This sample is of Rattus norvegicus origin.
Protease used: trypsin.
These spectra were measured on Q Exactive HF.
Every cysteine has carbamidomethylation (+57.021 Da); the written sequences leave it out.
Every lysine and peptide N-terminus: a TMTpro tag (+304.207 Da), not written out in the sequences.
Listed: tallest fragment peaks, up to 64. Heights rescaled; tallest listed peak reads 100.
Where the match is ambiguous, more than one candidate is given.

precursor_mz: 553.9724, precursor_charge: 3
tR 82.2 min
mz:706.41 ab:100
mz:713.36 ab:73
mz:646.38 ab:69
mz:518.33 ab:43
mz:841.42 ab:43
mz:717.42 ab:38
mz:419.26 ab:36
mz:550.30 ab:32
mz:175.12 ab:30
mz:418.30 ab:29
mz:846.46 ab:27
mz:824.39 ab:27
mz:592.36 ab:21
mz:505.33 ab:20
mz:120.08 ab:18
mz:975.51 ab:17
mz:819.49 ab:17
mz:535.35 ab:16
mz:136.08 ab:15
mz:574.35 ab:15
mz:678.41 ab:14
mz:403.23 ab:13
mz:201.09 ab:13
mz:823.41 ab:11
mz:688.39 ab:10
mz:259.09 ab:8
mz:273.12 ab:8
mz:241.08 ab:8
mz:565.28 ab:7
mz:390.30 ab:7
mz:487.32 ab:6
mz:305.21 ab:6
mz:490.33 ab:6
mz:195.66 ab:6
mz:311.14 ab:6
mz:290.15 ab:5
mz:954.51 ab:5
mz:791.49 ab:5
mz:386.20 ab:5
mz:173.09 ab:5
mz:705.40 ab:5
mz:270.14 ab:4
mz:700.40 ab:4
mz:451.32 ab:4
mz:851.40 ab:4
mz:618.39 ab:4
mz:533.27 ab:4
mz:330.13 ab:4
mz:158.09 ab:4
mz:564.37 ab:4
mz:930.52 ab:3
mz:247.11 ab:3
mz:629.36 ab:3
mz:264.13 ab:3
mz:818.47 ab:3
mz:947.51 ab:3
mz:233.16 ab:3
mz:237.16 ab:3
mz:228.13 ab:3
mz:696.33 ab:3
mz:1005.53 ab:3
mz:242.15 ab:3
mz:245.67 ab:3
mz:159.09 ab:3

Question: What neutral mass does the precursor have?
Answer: Take the m/z, subtract 1.00728, multiply what remains by 3, and you get 1658.895 Da.

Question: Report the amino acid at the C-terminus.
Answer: Arginine, written R.

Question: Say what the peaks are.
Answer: 175.12 -> y1, 290.15 -> y2, 403.23 -> y3, 550.30 -> y4, 713.36 -> y5, 841.42 -> y6, 954.51 -> y7, 418.30 -> b1, 505.33 -> b2, 592.36 -> b3, 706.41 -> b4, 819.49 -> b5, 158.09 -> y1-NH3, 273.12 -> y2-NH3, 386.20 -> y3-NH3, 533.27 -> y4-NH3, 696.33 -> y5-NH3, 823.41 -> y6-H2O, 824.39 -> y6-NH3, 487.32 -> b2-H2O, 574.35 -> b3-H2O, 688.39 -> b4-H2O, 930.52 -> b6-NH3, 390.30 -> a1, 564.37 -> a3, 678.41 -> a4, 791.49 -> a5, 228.13 -> internal-NI, 242.15 -> internal-IQ, 311.14 -> internal-YF, 120.08 -> imm. F, 136.08 -> imm. Y, 305.21 -> intact tag

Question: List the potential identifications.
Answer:
#1 ISSNIQYFLDR	99%

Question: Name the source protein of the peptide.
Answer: Protein-serine/threonine kinase (Pdk3, A6IPZ9), residues 143 to 153.

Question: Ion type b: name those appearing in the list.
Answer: b1, b2, b3, b4 and b5.

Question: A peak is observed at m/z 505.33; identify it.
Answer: m/z 505.33 is assigned as b2, that is, the first 2 residues (IS), charge 1+.